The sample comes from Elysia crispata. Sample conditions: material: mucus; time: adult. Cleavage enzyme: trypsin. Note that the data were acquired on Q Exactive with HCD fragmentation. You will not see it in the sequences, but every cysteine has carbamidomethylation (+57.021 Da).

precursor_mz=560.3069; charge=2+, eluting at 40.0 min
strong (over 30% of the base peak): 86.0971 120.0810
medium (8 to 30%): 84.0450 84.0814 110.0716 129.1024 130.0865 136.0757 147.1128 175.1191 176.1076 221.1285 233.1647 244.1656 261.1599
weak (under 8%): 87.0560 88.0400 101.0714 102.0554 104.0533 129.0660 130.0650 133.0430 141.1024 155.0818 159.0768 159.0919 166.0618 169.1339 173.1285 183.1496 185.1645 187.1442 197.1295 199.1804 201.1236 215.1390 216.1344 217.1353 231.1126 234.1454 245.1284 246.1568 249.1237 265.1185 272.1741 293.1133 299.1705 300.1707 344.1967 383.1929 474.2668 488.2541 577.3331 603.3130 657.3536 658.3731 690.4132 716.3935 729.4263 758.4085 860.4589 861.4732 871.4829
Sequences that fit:
1. FTLTGDQLPK - 99%
Formula: C51H82N12O16; Intensity explained: 56%; Backbone bonds with an ion: 5 of 9; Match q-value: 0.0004; Species: Elysia crispata; Neutral mass: 1118.599 Da; Residues the ladder does not order: F1-T2, G5-L8
Peak annotations:
y1	147.11
y2	244.17
y6	657.35
y7	758.41
y8	871.48
b2	249.12
y1-H2O	129.10
y1-NH3	130.09
b2-H2O	231.11
b3-H2O	344.20
a2	221.13
int TG	159.08
int TL-CO	187.14
int TL-H2O	197.13
int TL	215.14
imm(Q-NH3)	84.05
imm(K-NH3)	84.08
imm(L/I)	86.10
imm(D)	88.04
imm(Q)	101.07
imm(F)	120.08